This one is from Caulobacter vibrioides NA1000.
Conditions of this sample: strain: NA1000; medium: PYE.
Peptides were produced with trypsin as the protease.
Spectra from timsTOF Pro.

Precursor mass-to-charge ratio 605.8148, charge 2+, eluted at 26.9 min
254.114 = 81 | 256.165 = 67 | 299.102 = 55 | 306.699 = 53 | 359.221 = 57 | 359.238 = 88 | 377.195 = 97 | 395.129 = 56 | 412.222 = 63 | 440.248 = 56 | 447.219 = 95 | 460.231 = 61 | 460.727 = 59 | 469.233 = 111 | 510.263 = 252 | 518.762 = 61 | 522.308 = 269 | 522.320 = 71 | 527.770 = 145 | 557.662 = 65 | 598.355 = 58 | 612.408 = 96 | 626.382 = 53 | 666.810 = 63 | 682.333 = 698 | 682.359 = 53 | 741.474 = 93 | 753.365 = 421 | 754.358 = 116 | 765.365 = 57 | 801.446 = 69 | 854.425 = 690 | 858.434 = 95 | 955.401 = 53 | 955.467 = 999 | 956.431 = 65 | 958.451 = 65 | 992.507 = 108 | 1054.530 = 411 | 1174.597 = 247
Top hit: GVVTTAC[+57.0215]YIAR 99%
Mods: carbamidomethylation on C7; Chemical formula: C52H87N15O16S; Theoretical neutral mass: 1209.6176 Da; Mass error: -2.1 ppm; Bonds covered: 7 of 10; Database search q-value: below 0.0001; Precursor neutral mass: 1209.615 Da; Stretches of unproven order: G1-V2, I9-R11
Fragment annotation: {"b3": 256.165, "y3": 359.238, "y6^2": 377.195, "b5-18": 440.248, "y8-18^2": 469.233, "y9-18^2": 518.762, "y4": 522.308, "y9^2": 527.770, "y5": 682.333, "y6": 753.365, "y7": 854.425, "y8": 955.467, "y9": 1054.530}